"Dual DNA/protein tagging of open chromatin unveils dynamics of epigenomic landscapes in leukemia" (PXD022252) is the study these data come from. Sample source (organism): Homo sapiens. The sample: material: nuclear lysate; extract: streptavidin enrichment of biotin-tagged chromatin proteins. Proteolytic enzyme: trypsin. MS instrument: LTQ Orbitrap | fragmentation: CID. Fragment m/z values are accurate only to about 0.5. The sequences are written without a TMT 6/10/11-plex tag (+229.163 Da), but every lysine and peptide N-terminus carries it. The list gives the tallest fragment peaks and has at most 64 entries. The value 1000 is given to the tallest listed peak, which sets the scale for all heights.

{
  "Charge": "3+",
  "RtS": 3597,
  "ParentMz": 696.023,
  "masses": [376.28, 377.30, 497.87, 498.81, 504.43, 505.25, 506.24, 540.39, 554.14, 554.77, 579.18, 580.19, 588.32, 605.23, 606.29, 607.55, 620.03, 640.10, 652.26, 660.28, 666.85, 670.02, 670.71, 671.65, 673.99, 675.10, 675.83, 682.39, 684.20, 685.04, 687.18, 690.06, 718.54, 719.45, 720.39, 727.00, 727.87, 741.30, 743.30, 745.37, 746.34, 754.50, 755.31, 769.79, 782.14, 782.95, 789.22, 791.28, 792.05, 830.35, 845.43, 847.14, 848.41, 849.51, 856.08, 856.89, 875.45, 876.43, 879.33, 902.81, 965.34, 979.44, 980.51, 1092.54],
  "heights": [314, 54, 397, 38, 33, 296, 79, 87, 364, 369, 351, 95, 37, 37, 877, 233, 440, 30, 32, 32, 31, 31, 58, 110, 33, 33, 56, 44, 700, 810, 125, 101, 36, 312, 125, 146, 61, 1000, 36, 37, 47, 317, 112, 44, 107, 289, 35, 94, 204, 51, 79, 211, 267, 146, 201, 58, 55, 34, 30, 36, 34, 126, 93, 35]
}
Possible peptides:
- YADYHDLMEITEK 99%
Formula: C88[13C]8H146N18[15N]2O29S
Theoretical neutral mass: 2085.0494 Da
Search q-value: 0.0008
Protein: Lysine--tRNA ligase (KARS1, Q15046)
Location: 344-356
Observed mass: 2085.047 Da
Order not shown by the fragments: Y1-D3, Y4-H5
Peak identities: y1 = 376.28, y1 iso1 = 377.30, b6^2 = 497.87, y2 = 505.25, y2 iso1 = 506.24, b7^2 = 554.14, b3 = 579.18, b3 iso1 = 580.19, y3-18 = 588.32, y3 = 606.29, b8^2 = 620.03, b9^2 = 684.20, parent-18^3 = 690.06, y4 = 719.45, y4 iso1 = 720.39, b10^2 = 741.30, y10^2 = 754.50, b11^2 = 791.28, y5 = 848.41, y5 iso1 = 849.51, b12^2 = 856.08, b5 = 879.33, y6 = 979.44, y6 iso1 = 980.51, y7 = 1092.54